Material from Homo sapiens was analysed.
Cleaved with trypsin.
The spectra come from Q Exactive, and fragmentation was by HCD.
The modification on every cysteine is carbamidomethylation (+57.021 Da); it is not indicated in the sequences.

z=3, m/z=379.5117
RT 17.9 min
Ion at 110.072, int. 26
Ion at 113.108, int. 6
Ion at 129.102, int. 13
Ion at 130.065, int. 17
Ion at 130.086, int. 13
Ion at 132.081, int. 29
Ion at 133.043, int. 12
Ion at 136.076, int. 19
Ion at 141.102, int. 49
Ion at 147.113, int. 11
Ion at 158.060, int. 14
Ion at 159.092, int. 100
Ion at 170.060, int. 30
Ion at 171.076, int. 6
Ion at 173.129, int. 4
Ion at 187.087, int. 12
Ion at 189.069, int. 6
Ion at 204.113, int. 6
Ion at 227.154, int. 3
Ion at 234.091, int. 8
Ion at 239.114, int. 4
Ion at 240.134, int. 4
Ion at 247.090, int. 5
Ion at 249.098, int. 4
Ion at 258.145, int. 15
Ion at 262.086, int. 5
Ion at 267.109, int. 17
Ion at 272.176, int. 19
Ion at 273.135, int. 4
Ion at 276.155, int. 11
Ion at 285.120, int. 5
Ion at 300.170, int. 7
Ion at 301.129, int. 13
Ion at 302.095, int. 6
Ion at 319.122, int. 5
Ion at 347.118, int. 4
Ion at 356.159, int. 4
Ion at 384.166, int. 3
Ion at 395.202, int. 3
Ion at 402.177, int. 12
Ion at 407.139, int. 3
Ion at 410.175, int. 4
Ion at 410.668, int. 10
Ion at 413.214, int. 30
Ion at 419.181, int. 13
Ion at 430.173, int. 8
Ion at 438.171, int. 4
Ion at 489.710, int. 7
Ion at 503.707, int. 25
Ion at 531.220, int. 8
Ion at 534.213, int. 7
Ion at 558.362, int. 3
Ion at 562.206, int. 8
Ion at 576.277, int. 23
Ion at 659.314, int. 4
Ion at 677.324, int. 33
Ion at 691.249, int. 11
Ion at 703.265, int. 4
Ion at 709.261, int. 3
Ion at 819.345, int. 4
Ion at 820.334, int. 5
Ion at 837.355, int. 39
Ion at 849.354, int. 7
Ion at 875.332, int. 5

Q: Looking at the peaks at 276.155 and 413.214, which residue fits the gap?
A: Between the peaks lies a gap of 137.059, matching histidine (H), for which the residue mass is 137.059.

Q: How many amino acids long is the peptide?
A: It contains 8 residues.

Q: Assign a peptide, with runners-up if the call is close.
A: LWCTYHEK
How sure: 0.99

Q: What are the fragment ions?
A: [(110.072, "imm(H)"), (129.102, "y(1)-H2O"), (130.086, "y(1)-NH3"), (133.043, "imm(C(cam))"), (136.076, "imm(Y)"), (147.113, "y(1)"), (159.092, "imm(W)"), (234.091, "internal CT-CO"), (239.114, "internal HE-CO"), (249.098, "internal HE-H2O"), (258.145, "y(2)-H2O"), (262.086, "internal CT"), (267.109, "internal HE"), (272.176, "a(2)"), (273.135, "internal YH-CO"), (276.155, "y(2)"), (300.170, "b(2)"), (301.129, "internal YH"), (319.122, "internal WC-CO"), (347.118, "internal WC"), (384.166, "internal TYH-H2O"), (395.202, "y(3)-H2O"), (402.177, "internal TYH"), (410.175, "y(6)-H2O^2"), (410.668, "y(6)-NH3^2"), (413.214, "y(3)"), (419.181, "y(6)^2"), (430.173, "internal YHE"), (503.707, "y(7)-NH3^2"), (531.220, "internal TYHE"), (562.206, "internal CTYH"), (576.277, "y(4)"), (659.314, "y(5)-H2O"), (677.324, "y(5)"), (819.345, "y(6)-H2O"), (820.334, "y(6)-NH3"), (837.355, "y(6)")]

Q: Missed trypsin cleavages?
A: Count: 0.

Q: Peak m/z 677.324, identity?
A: What appears at m/z 677.324 is y(5), namely the last 5 residues (TYHEK), charge 1+.